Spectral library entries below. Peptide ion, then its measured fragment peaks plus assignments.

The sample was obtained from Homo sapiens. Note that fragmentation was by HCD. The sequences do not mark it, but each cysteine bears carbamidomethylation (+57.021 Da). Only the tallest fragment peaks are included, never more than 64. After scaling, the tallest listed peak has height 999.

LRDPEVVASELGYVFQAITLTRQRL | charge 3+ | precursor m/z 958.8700
120.081 135 immonium F
136.076 238 immonium Y
175.119 118
200.103 58 int. QA
227.102 64 int. PE
244.165 96
253.167 288 b2-NH3
270.194 181 b2
288.204 174 y2
293.114 59
313.236 111
326.172 59 int. PEV
332.161 58
385.221 933 b3
416.262 68 y3
417.250 64
611.317 140 b5
633.837 64 b12 2+
656.384 78 y5-NH3
710.384 92 b6
715.379 71 b13 2+
809.458 102 b7
833.473 58 y14 2+
870.511 195 y7-NH3
877.560 58
880.489 84 b8
890.017 197 y15 2+
899.392 88
944.198 148
944.523 295
947.522 81
949.523 70 b9-H2O
952.887 144
953.203 285 p-NH3 3+
983.608 106 y8-NH3
994.459 90
998.057 77 y17 2+
998.579 110
1012.482 69
1033.577 176 y18 2+
1054.642 140 y9-NH3
1061.548 90
1083.127 162 y19 2+
1096.570 137 b10
1123.525 81
1132.649 117 y20 2+
1133.141 199 y20 2+ isotope
1182.701 95 y10-NH3
1211.565 57
1223.721 60
1245.698 999 y22 2+
1266.677 99 b12
1267.663 107
1282.626 65
1287.750 62
1294.198 60 b23 2+
1294.708 138 y23-NH3 2+
1303.204 211 y23 2+
1329.779 121 y11-NH3
1350.730 79
1360.259 81
1429.749 104 b13
1471.802 184
1528.794 95 b14
P(correct): 99%

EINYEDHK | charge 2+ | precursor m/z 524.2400
110.072 326 immonium H
129.066 170
129.102 448 y1-H2O
130.086 190 y1-NH3
136.076 478 immonium Y
147.113 331 y1
158.092 65
175.119 328
197.128 706
215.139 999 a2
223.108 71
225.123 71 b2-H2O
234.145 249
235.144 70
236.147 90
243.134 67 b2
250.118 150
251.102 84
256.003 267
260.197 317
262.150 154
263.139 298
264.143 317
266.161 239 y2-H2O
267.116 86
279.019 266
279.098 54
280.998 55
284.009 504
284.172 430 y2
292.127 155
339.166 302 b3-H2O
346.154 51 y5 2+
394.940 193
399.198 174 y3
403.175 60 y6 2+
409.219 318
423.167 153
424.264 82
440.197 48
453.976 168
455.965 51
465.964 144
471.987 84
479.966 365
490.228 55
502.227 47 b4-H2O
507.973 315
510.230 162 y4-H2O
515.235 282 p-H2O 2+
520.994 189
528.244 292 y4
570.735 57
571.230 49
660.232 48
691.303 448 y5
710.269 84
713.334 53
721.314 48
787.342 204 y6-H2O
788.325 180 y6-NH3
805.347 636 y6
816.312 52
884.344 58 b7-NH3
P(correct): 99%

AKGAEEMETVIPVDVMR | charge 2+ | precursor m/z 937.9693
102.055 63 immonium E
110.071 56
120.080 92
129.065 42 int. GA
129.102 510
136.075 134
137.116 109
147.076 58
175.118 109 y1
183.112 46 b2-NH3
200.138 133 b2
213.086 65 int. ET-H2O
214.118 46
227.100 41
231.096 41 int. ET
257.159 43 b3
258.107 62 int. GAE
259.089 51 int. EE
285.154 124
291.188 36
306.157 48 y2
324.116 37
328.194 41 b4
329.146 47
342.127 78
368.188 43
387.148 68 int. GAEE
405.226 246 y3
411.222 37 int. PVDV
414.196 44
457.238 80 b5
495.156 44
520.251 45 y4
574.378 45
586.280 88 b6
592.171 44
663.420 42
699.335 37
716.372 999 y6
779.952 44
829.459 357 y7
836.471 40
846.361 98 b8
902.447 67 y16 2+
928.526 222 y8
928.963 42 p-H2O 2+
929.504 80
947.411 46 b9
1028.457 61 b10-H2O
1029.576 301 y9
1031.562 41
1046.478 129 b10
1140.615 54
1141.581 64 y10-NH3
1158.612 267 y10
1159.579 277
1161.554 36
1211.668 73
1289.652 235 y11
1418.695 137 y12
1547.743 87 y13
1618.735 42
1675.800 94 y15
1677.758 36
P(correct): 99%